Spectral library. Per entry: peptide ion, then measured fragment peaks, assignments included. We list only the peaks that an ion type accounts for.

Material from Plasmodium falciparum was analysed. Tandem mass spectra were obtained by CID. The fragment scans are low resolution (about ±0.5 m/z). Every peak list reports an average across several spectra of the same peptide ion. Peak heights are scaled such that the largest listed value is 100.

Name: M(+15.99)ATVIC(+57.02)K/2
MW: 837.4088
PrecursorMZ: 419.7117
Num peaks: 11
147.1 2 y1
191.0 2 a2
219.1 11 b2
307.2 5 y2
401.3 5 b4-H2O
402.3 5 y3-H2O
410.9 100 prec-H2O 2+
519.4 8 y4
602.4 8 y5-H2O
620.4 13 y5
621.4 3 y5 M+1
Match probability: 99%

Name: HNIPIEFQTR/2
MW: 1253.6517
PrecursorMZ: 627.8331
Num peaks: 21
234.2 4 b2-H2O
235.2 5 b2-NH3
252.1 14 b2
347.3 44 b3-H2O
365.2 21 b3
366.2 2 b3 M+1
445.7 3 y7 2+
551.4 9 y4
552.3 3 y4 M+1
619.0 16 prec-H2O 2+
619.7 44 prec-NH3 2+
680.3 3 y5
704.5 5 b6
705.4 2 b6 M+1
793.5 3 y6
890.4 100 y7
891.5 40 y7 M+1
1003.6 26 y8
1004.6 12 y8 M+1
1117.6 12 y9
1118.6 8 y9 M+1
Match probability: 99%